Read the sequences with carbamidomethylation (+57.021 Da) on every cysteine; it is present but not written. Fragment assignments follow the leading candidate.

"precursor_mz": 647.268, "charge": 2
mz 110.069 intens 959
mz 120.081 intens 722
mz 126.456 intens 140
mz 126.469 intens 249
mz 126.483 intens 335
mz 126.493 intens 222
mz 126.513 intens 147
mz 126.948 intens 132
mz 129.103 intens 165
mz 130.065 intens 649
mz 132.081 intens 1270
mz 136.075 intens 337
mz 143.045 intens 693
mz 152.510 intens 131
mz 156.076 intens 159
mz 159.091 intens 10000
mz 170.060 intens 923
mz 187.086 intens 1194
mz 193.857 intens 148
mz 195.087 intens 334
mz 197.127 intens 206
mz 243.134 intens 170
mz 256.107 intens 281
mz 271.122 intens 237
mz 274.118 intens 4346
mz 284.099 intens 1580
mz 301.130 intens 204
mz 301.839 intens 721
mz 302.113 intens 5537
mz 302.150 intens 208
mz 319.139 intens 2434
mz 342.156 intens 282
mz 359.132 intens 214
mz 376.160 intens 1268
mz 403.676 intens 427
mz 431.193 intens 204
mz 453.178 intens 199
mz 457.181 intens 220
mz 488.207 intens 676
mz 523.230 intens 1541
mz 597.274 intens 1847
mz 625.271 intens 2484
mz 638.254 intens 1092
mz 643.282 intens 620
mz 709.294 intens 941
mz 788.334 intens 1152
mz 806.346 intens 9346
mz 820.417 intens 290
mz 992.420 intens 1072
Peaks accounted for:
mz,ion
319.139,y2+ +HY
376.160,y3+ +G
523.230,y4+ +F
638.254,y5+ +D
709.294,y6+ +A
806.346,y7+ +P
403.676,y7++
992.420,y8+ +W
302.113,b2+ +DW
301.130,y2-H2O+
788.334,y7-H2O+
284.099,b2-H2O+
274.118,a2+
195.087,internal GH
342.156,internal FGH
431.193,internal PADF
457.181,internal DFGH
625.271,internal PADFGH
110.069,Imm-H
120.081,Imm-F
136.075,Imm-Y
159.091,Imm-W
Sequence: DWWPADFGHY
Conf.: 99%
Theoretical neutral mass: 1292.5251 Da; Share of listed intensity explained: 79%; Bonds covered: 7 of 9; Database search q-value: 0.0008; Protein: Catalase-peroxidase (katG, A0A8S8ZXI8); Species: Sordaria macrospora; Precursor neutral mass: 1292.521 Da

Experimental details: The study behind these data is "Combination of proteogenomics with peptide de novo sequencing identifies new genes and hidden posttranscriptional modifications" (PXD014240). In terms of species, the sample is from Sordaria macrospora. Sample details: strain: R19027 (wild type); genotype: wild type; genome: PRJNA391581; material: mycelium; time: 7 days; medium: BMM liquid medium; method: trypsin digestion, pH 8. The protein sample was treated with trypsin for digestion.